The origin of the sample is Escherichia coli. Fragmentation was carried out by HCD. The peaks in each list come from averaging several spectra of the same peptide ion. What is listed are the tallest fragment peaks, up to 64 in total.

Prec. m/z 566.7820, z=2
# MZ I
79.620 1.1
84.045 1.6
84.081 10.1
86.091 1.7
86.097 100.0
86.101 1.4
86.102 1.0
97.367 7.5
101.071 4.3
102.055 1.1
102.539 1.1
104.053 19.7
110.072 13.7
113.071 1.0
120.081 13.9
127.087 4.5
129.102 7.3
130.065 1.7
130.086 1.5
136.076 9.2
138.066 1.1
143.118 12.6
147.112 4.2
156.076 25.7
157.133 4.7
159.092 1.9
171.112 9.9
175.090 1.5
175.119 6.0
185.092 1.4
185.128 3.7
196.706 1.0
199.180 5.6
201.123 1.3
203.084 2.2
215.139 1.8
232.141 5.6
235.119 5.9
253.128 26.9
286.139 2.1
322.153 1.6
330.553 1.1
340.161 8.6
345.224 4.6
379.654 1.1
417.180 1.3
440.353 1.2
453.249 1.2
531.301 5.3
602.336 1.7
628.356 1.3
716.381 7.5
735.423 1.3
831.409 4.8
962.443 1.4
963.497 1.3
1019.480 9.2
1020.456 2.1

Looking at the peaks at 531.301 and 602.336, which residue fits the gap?
The two peaks differ by 71.035; this matches alanine (A), residue mass 71.037.

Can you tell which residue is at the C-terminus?
R, that is, arginine.

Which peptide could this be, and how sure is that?
IGMDNAWLGR, probability 99%

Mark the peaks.
86.097	imm. L/I
104.053	imm. M
143.118	a(2)
159.092	imm. W
171.112	b(2)
175.119	y(1)
232.141	y(2)
345.224	y(3)
417.180	b(4)
531.301	y(4)
602.336	y(5)
716.381	y(6)
831.409	y(7)
962.443	y(8)
1019.480	y(9)

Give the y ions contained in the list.
y1, y2, y3, y4, y5, y6, y7, y8 and y9.

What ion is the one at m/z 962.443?
Ion: y(8). m/z: 962.443. Corresponds to the last 8 residues (MDNAWLGR), charge 1+.